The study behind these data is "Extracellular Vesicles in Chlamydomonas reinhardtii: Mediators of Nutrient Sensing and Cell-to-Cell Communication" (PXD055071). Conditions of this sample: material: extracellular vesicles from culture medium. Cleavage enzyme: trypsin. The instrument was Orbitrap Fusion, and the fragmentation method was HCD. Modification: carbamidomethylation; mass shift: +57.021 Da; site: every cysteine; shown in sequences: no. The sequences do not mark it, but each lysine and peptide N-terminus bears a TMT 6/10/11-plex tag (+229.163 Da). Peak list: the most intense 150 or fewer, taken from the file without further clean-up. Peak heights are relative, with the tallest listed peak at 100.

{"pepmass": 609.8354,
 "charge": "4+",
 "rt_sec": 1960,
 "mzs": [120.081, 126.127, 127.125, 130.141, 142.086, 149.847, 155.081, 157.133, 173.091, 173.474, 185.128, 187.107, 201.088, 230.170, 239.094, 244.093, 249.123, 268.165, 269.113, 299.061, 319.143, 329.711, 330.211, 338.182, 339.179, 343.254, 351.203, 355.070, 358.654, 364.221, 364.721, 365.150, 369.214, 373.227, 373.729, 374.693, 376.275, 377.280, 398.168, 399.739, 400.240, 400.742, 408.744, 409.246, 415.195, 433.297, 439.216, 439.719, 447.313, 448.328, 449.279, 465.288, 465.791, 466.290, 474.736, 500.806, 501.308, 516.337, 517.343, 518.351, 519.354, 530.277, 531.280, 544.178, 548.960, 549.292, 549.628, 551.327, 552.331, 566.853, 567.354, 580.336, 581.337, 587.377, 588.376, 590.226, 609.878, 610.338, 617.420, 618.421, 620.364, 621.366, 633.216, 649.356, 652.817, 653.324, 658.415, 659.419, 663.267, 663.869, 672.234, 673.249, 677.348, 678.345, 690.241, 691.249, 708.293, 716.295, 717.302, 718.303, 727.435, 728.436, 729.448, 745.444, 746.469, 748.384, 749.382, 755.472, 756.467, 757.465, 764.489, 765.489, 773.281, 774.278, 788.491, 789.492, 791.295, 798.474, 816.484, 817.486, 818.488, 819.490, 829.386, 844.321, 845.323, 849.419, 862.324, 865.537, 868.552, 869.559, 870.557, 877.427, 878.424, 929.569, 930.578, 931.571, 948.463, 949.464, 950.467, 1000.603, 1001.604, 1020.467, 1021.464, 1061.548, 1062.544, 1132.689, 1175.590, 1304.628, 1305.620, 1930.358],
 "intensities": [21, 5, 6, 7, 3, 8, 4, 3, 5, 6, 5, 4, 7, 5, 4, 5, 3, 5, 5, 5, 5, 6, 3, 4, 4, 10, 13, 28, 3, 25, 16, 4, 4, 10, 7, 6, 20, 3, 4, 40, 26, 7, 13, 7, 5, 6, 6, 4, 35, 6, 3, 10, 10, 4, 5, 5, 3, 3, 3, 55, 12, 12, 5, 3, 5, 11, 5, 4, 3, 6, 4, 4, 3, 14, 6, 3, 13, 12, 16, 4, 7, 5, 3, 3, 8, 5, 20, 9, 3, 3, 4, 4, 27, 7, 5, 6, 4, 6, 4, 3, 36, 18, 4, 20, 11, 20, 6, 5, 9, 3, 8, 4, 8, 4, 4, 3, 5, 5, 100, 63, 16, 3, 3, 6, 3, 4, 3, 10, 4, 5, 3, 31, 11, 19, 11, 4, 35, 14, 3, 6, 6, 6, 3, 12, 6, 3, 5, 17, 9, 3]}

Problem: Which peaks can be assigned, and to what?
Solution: F immonium 120.081, reporter ion 126.127, reporter ion 127.125, reporter ion 130.141, intact tag 230.170, PGL internal 268.165, PGLT internal 369.214, y1+ 376.275, y1+ 13C 377.280, NEPG internal 398.168, y2+ 447.313, y3+ 518.351, y3+ 13C 519.354, b3+ 530.277, b3+ 13C 531.280, y9++ 566.853, y9++ 13C 567.354, y4+ 617.420, y4+ 13C 618.421, a4+ 649.356, b4+ 677.348, b5+ 748.384, b5+ 13C 749.382, y5+ 764.489, y5+ 13C 765.489, y6+ 865.537, b6+ 877.427, b6+ 13C 878.424, b7+ 948.463, b7+ 13C 949.464, b7+ 13C2 950.467, b8+ 1061.548, b8+ 13C 1062.544, y9+ 1132.689, b9+ 1175.590, b10+ 1304.628

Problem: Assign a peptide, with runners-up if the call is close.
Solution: DQGFAEAINEPGLTFVAAK
Certainty: firm, 99%

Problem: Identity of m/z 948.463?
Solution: The signal at m/z 948.463 is annotated b7+: the first 7 residues (DQGFAEA), charge 1+.

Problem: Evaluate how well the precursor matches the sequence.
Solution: Theoretical m/z 609.8348; mass error +0.9 ppm.

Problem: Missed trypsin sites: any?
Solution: No.